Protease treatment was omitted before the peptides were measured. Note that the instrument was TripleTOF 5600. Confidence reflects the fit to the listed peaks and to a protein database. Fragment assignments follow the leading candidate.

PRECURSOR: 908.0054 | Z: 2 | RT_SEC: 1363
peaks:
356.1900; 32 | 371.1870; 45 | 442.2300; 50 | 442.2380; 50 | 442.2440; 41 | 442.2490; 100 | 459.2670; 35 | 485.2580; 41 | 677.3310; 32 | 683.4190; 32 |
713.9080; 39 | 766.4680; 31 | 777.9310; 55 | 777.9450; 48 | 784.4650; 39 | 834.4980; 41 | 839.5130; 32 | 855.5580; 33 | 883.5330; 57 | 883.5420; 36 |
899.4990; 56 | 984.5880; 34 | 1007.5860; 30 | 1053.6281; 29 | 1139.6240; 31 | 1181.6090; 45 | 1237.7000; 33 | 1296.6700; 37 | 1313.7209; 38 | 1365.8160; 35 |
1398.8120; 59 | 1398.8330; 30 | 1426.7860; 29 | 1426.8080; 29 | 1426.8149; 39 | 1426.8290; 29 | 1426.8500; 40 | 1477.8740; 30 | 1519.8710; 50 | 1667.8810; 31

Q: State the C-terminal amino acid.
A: Glutamate, E.

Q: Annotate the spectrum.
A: b4 (442.24), b6 (683.42), b7 (784.47), b8 (883.53), b9 (984.59), b12 (1313.72), b13 (1426.81), b13(2+) (713.91), b14(2+) (777.93), y3-H2O (371.19), y4-NH3 (485.26), b7-H2O (766.47), b12-NH3 (1296.67), a13 (1398.81), parent-NH3(2+) (899.50), int. QNL (356.19)

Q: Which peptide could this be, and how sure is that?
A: {"GRLDKLTVTSQNLQLE": "99%"}

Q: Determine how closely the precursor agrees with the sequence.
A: Taking 908.0022 as the calculated m/z, the error equals +3.6 ppm.

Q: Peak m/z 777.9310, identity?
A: m/z 777.9310 is labelled b14(2+), which refers to the first 14 residues (GRLDKLTVTSQNLQ), charge 2+.

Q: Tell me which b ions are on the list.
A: b4, b6, b7, b8, b9, b12, b13 and b14.